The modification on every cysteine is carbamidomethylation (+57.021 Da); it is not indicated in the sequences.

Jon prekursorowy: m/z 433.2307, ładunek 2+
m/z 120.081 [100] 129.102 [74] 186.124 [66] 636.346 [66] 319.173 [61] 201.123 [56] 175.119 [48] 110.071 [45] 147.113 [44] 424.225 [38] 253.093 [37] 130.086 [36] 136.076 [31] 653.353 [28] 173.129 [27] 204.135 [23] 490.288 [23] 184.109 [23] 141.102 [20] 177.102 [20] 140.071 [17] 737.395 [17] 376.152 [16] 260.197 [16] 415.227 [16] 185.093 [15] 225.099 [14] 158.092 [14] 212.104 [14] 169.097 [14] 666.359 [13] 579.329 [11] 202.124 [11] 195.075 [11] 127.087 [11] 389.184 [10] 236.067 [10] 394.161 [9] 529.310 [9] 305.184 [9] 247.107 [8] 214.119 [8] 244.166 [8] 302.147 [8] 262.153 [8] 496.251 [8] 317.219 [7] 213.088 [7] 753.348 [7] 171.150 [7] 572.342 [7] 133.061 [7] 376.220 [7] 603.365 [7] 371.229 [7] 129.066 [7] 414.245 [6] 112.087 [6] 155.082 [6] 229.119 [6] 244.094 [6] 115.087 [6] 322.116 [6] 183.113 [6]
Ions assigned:
112.087	immonium R-NH3
120.081	immonium F
158.092	y1-NH3
175.119	y1
212.104	b2-H2O
213.088	b2-NH3
262.153	y2
302.147	y3-NH3
319.173	y3
414.245	y4-H2O
415.227	y4-NH3
424.225	p-H2O^2
579.329	y5
636.346	y6
737.395	y7
Possible peptides:
1. QTGFLGSR (confidence 0.99)
Modified residues: none
Formula: C37H60N12O12
Theoretical neutral mass: 864.4454 Da
Explained intensity: 33%
Bonds covered: 6 of 7
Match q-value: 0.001
Source protein: Thrombospondin type-1 domain-containing protein 4 (THSD4, Q6ZMP0)
Protein positions: 1011-1018
Precursor neutral mass: 864.447 Da
Residues the ladder does not order: F4-L5

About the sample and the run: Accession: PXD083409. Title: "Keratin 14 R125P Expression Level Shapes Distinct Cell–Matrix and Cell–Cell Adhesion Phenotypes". Sample source (organism): Homo sapiens. The sample: material: integrin adhesion complexes from keratinocytes; time: 72 h culture; extract: DTBP-crosslinked integrin adhesion complex isolation, in-gel trypsin digestion. The proteins were cleaved with trypsin. The data come from Q Exactive HF.